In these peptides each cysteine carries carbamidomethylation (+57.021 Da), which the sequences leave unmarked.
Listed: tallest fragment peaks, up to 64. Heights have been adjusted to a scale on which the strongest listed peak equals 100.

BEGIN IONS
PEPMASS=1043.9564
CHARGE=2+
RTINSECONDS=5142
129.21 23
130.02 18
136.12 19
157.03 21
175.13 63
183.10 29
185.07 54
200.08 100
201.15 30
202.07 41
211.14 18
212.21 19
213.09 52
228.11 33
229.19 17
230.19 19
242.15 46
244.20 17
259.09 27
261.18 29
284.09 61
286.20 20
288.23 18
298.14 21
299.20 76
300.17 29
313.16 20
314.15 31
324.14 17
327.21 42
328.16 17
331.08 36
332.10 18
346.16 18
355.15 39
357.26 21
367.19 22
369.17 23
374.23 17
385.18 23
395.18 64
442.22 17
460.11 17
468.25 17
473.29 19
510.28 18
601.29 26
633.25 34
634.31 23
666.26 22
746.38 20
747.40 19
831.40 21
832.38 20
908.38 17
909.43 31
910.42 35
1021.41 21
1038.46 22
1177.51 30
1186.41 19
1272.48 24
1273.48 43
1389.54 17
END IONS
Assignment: NSEEPDAASFEYICN[Deamidated]ALR
Confidence: long shot
Neutral mass: 2085.898 Da
Interpreted peaks: 175.13 y_1, 288.23 y_2, 634.31 y_5, 747.40 y_6, 910.42 y_7, 1186.41 y_9, 1273.48 y_10, 202.07 b_2, 331.08 b_3, 460.11 b_4, 1177.51 b_11, 157.03 y_1-H2O, 1021.41 y_8-H2O, 185.07 b_2-NH3, 313.16 b_3-H2O, 314.15 b_3-NH3, 442.22 b_4-H2O, 136.12 imm Y

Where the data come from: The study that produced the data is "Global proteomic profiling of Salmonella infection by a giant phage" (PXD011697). The sample was obtained from Salmonella phage SPN3US. Conditions of this sample: material: cells; medium: M9CA medium with glucose. Digestion: trypsin. The instrument in this experiment was Orbitrap Fusion Lumos. Fragment masses are of low resolution, good to about 0.5 m/z.